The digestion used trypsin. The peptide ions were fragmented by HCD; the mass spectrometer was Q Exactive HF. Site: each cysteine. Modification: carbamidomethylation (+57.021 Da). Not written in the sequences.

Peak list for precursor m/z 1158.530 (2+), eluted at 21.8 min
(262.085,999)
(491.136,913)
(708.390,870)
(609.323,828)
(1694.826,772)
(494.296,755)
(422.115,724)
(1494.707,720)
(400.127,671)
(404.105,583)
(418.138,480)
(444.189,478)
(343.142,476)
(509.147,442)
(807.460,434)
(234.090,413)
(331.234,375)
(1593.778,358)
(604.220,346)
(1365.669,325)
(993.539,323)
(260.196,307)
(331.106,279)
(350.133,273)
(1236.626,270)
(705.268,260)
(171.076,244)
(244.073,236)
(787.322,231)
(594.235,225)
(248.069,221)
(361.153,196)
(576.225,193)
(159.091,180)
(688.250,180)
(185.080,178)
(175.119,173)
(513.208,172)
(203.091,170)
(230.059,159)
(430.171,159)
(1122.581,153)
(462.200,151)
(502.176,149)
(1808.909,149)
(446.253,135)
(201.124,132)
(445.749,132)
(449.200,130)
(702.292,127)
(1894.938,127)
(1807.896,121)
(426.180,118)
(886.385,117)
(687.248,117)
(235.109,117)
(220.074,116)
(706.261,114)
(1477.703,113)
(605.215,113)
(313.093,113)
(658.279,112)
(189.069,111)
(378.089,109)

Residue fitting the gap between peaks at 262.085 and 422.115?
The observed gap, 160.030, agrees with the residue mass of cysteine (C) with carbamidomethylation, 160.031.

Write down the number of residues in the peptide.
Residues: 19.

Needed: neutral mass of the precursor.
From (m/z − 1.00728) × 2 we get 2315.045 Da.

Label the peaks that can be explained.
y2 260.196
y3 331.234
y4 494.296
y5 609.323
y6 708.390
y7 807.460
y8 993.539
y9 1122.581
y10 1236.626
y11 1365.669
y12 1494.707
y13 1593.778
y14 1694.826
y15 1807.896
y16 1894.938
b2 262.085
b3 422.115
b4 509.147
b2-H2O 244.073
b3-H2O 404.105
b4-H2O 491.136
b5-H2O 604.220
b6-H2O 705.268
a2 234.090
internal-SI 201.124
internal-CS-CO 220.074
internal-CS-H2O 230.059
internal-YA 235.109
internal-CS 248.069
internal-CSI-H2O 343.142
internal-DYA 350.133
internal-CSI 361.153
internal-NEW 430.171
internal-VDYA 449.200
internal-TCSI 462.200
internal-EENE 502.176
immonium W 159.091
y15 M+1 1808.909

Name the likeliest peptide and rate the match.
CTCSITVEENEWVVDYALK, very strong

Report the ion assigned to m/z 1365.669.
The m/z 1365.669 peak is y11, meaning the last 11 residues (ENEWVVDYALK), charge 1+.

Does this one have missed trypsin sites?
None.

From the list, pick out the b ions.
b2, b3 and b4.